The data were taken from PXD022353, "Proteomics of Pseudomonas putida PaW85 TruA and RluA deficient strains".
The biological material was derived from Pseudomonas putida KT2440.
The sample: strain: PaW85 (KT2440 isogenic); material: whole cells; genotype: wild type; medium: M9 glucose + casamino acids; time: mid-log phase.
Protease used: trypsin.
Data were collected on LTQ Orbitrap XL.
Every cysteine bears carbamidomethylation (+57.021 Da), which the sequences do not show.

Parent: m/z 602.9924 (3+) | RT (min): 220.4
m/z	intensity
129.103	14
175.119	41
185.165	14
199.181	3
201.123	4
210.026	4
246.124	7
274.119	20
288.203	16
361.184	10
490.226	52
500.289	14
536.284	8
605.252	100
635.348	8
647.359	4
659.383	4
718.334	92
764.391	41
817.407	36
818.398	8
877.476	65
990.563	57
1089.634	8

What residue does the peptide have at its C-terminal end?
Arginine, symbol R.

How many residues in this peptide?
Length: 16 residues.

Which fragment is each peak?
- 175.119: y1+
- 361.184: y3+
- 490.226: y4+
- 605.252: y5+
- 718.334: y6+
- 817.407: y7+
- 536.284: b5+
- 635.348: b6+
- 764.391: b7+
- 877.476: b8+
- 990.563: b9+
- 1089.634: b10+
- 659.383: b12++

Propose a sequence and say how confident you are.
VDLAHVEILVLDEADR, 99%

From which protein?
ATP-dependent RNA helicase RhlE (rhlE, Q88D48), residues 149 to 164.

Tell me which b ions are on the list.
b5, b6, b7, b8, b9, b10 and b12.

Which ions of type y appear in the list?
y1, y3, y4, y5, y6 and y7.

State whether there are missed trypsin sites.
No missed cleavages.